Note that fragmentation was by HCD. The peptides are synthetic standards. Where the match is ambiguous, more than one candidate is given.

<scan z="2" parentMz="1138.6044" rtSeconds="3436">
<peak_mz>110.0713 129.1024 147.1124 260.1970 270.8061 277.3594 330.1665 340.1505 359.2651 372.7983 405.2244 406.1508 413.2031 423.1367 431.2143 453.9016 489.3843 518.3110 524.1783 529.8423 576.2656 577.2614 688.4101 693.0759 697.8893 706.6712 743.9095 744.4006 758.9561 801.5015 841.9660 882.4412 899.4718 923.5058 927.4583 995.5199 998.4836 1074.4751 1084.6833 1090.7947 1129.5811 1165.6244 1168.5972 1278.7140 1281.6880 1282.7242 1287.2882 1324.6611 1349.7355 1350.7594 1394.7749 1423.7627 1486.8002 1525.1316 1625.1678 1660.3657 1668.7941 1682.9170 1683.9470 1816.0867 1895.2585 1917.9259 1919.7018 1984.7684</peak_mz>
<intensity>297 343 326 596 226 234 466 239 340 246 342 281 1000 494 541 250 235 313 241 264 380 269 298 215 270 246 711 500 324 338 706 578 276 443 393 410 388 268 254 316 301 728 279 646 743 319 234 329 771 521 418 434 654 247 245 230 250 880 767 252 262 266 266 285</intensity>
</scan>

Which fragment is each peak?
m/z 147.1124: y1 +K
m/z 260.1970: y2 +L
m/z 359.2651: y3 +V
m/z 882.4412: y7
m/z 995.5199: y8 +I
m/z 1165.6244: y10 +GI
m/z 1278.7140: y11 +L
m/z 1349.7355: y12 +A
m/z 1486.8002: y13 +H
m/z 743.9095: y13++
m/z 1682.9170: y15 +PV
m/z 841.9660: y15++
m/z 923.5058: y16++ +Y
m/z 330.1665: b3 +TDL
m/z 431.2143: b4 +T
m/z 927.4583: b8
m/z 998.4836: b9 +A
m/z 1168.5972: b11 +LG
m/z 1281.6880: b12 +I
m/z 1394.7749: b13 +I
m/z 697.8893: b13++
m/z 1917.9259: b17
m/z 129.1024: y1-H2O
m/z 413.2031: b4-H2O
m/z 576.2656: b5-H2O
m/z 1129.5811: precursor-H2O++
m/z 405.2244: PVHA internal
m/z 423.1367: C[Carbamidomethyl]FD internal
m/z 518.3110: PVHAL internal
m/z 524.1783: TC[Carbamidomethyl]FD internal
m/z 110.0713: immonium H

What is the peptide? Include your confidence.
#1 TDLTYPVHALGIITC[Carbamidomethyl]FDVLK - 99%

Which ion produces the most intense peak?
m/z: 413.2031 | Ion: b4-H2O | Description: the first 4 residues (TDLT), charge 1+ after loss of water

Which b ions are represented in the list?
b3, b4, b8, b9, b11, b12, b13 and b17.

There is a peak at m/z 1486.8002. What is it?
m/z: 1486.8002 | Ion: y13 | Description: the last 13 residues (HALGIITCFDVLK), charge 1+